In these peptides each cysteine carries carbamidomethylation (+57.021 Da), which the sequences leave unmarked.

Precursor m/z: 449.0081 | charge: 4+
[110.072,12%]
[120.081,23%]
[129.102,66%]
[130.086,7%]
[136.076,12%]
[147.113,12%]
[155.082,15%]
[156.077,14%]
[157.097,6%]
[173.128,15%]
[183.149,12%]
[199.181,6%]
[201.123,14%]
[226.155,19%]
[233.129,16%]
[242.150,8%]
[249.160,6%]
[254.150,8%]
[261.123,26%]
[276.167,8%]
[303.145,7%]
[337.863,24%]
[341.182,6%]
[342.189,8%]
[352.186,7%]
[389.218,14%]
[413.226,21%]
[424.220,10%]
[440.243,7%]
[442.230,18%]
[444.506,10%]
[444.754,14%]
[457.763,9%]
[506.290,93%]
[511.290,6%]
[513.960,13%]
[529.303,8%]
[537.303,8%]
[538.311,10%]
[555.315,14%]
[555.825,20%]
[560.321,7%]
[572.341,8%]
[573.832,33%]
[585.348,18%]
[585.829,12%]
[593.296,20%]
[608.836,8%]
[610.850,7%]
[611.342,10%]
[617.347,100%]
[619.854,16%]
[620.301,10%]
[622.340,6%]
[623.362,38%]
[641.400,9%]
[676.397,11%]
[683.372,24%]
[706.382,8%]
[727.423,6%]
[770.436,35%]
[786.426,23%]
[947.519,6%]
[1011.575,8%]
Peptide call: PGVSTLQVPKYPLHTR
Certainty: high, 99%
Also possible: none in contention
Modified residues: none | Formula: C82H133N23O22 | Monoisotopic mass: 1791.9996 Da | Precursor mass error: +2.1 ppm | Intensity explained: 62% | Bonds covered: 12 of 15
Assigned peaks: 110.072 (immonium H); 129.102 (internal GV-CO); 136.076 (immonium Y); 155.082 (b2); 157.097 (internal GV); 226.155 (a3); 233.129 (internal YP-CO); 242.150 (internal LQ); 254.150 (b3); 261.123 (internal YP); 276.167 (y2); 337.863 (y8³⁺); 341.182 (b4); 389.218 (internal PKY); 413.226 (y3); 424.220 (b5-H2O); 442.230 (b5); 444.506 (precursor-H2O⁴⁺); 444.754 (precursor-NH3⁴⁺); 457.763 (y7²⁺); 506.290 (y8²⁺); 513.960 (y13³⁺); 537.303 (b6-H2O); 555.315 (b6); 555.825 (y9²⁺); 585.829 (b11²⁺); 610.850 (y10-H2O²⁺); 611.342 (y10-NH3²⁺); 619.854 (y10²⁺); 623.362 (y5); 676.397 (y11²⁺); 683.372 (b7); 770.436 (y13²⁺); 786.426 (y6); 1011.575 (y8)

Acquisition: Conditions of this sample: run type: standard. Ion dissociation was performed by HCD. Origin: chemical peptide synthesis.